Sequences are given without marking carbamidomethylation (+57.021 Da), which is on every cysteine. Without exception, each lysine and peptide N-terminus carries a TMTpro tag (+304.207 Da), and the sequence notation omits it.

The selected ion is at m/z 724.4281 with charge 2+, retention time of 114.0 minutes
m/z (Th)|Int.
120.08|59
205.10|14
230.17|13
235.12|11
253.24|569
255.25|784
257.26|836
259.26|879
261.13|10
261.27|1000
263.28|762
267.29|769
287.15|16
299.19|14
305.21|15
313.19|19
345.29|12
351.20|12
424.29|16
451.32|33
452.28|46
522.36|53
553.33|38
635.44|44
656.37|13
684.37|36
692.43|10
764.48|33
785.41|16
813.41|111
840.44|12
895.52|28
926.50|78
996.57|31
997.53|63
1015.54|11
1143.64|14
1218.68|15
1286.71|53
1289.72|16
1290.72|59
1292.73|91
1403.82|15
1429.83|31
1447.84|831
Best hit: FTMELAK
Estimated probability: 90%
Calculated monoisotopic mass: 1446.8402 Da
Error: +1.0 ppm
Matched intensity: 20%
Bonds covered: 6 of 6
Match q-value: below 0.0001
Source protein: Glutamate dehydrogenase 1, mitochondrial (Glud1, A0A8C2MML4)
Residues: 205-211
Protein's organism: Cricetulus griseus
Neutral mass: 1446.842 Da
Order not shown by the fragments: none
Fragment annotation: 120.08 is F immonium | 305.21 is whole tag | 424.29 is a1 | 451.32 is y1 | 452.28 is b1 | 522.36 is y2 | 553.33 is b2 | 635.44 is y3 | 656.37 is a3 | 684.37 is b3 | 764.48 is y4 | 785.41 is a4 | 813.41 is b4 | 895.52 is y5 | 926.50 is b5 | 996.57 is y6 | 997.53 is b6 | 1447.84 is prec

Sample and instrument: Source species: Cricetulus griseus. The peptides result from digestion with trypsin. Instrument of acquisition: timsTOF Pro.